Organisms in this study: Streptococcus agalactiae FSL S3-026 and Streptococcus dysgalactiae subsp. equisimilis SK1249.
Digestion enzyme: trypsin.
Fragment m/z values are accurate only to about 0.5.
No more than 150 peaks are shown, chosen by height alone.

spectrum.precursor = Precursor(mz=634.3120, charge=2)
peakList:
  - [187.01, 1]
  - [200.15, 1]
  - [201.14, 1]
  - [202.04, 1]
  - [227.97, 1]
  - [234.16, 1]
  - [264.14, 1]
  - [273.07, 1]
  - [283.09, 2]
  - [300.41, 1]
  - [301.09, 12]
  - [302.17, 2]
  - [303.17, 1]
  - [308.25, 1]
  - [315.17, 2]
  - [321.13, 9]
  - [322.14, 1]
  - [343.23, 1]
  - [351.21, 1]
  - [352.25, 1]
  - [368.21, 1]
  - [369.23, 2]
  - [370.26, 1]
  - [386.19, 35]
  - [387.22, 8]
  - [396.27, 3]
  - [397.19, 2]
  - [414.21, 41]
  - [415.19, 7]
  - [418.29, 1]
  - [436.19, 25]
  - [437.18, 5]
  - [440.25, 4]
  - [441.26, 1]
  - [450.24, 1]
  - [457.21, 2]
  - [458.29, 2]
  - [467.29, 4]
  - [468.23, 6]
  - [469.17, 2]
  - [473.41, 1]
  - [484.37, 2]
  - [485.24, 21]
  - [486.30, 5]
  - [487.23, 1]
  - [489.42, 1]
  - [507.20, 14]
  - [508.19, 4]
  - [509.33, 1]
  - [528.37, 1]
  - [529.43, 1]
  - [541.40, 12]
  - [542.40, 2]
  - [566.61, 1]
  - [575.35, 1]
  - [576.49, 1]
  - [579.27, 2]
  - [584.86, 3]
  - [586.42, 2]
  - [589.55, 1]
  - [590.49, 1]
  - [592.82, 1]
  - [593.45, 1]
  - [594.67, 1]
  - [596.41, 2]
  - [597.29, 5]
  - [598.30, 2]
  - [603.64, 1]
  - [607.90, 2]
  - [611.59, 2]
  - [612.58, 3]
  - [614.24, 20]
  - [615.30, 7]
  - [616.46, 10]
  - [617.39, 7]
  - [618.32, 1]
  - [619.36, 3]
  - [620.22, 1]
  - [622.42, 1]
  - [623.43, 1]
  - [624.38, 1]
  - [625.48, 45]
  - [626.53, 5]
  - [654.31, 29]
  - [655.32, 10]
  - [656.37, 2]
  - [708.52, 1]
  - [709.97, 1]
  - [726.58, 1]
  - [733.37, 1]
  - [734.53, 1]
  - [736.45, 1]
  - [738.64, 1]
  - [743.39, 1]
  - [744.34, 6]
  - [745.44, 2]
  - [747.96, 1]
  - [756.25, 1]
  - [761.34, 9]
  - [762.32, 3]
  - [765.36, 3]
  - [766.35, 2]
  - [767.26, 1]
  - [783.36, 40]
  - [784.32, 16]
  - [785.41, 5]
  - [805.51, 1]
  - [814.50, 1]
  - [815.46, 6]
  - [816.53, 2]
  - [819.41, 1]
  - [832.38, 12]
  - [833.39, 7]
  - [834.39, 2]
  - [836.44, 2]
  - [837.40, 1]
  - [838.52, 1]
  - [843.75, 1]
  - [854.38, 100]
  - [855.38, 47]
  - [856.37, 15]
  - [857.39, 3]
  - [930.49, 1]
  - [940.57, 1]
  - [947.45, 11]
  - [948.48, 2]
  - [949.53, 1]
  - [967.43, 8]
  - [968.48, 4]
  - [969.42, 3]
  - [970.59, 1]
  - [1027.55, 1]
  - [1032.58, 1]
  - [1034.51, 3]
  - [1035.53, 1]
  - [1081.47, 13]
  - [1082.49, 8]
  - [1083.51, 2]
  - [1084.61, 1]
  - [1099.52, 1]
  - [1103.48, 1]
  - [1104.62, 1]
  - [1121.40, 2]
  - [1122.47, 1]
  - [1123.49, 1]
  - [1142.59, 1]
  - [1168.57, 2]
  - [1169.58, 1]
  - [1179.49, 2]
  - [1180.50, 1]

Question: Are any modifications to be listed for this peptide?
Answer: Nope.

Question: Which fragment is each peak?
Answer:
  283.09 b3-18
  301.09 b3
  321.13 y3
  386.19 a4
  396.27 b4-18
  414.21 b4
  415.19 b4 isotope
  436.19 y4
  437.18 y4 isotope
  457.21 a5
  467.29 b5-18
  468.23 b5-17
  469.17 b5-17 isotope
  484.37 y9(2+)
  485.24 b5
  486.30 b5 isotope
  507.20 y5
  508.19 y5 isotope
  541.40 y10(2+)
  584.86 y11(2+)
  596.41 b6-18
  597.29 b6-17
  598.30 b6-17 isotope
  614.24 b6
  615.30 b6 isotope
  625.48 parent-18(2+)
  654.31 y6
  655.32 y6 isotope
  744.34 b7-17
  745.44 b7-17 isotope
  761.34 b7
  762.32 b7 isotope
  765.36 y7-18
  766.35 y7-18 isotope
  783.36 y7
  784.32 y7 isotope
  815.46 b8-17
  816.53 b8-17 isotope
  832.38 b8
  833.39 b8 isotope
  854.38 y8
  855.38 y8 isotope
  947.45 b9
  948.48 b9 isotope
  967.43 y9
  968.48 y9 isotope
  1034.51 b10
  1035.53 b10 isotope
  1081.47 y10
  1082.49 y10 isotope
  1121.40 b11
  1122.47 b11 isotope
  1168.57 y11
  1169.58 y11 isotope

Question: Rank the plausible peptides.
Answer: {"VSNIAEFADSSK": "99%"}

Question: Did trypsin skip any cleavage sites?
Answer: No missed sites.

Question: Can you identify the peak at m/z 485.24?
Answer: At m/z 485.24 the ion is b5, which denotes the first 5 residues (VSNIA), charge 1+.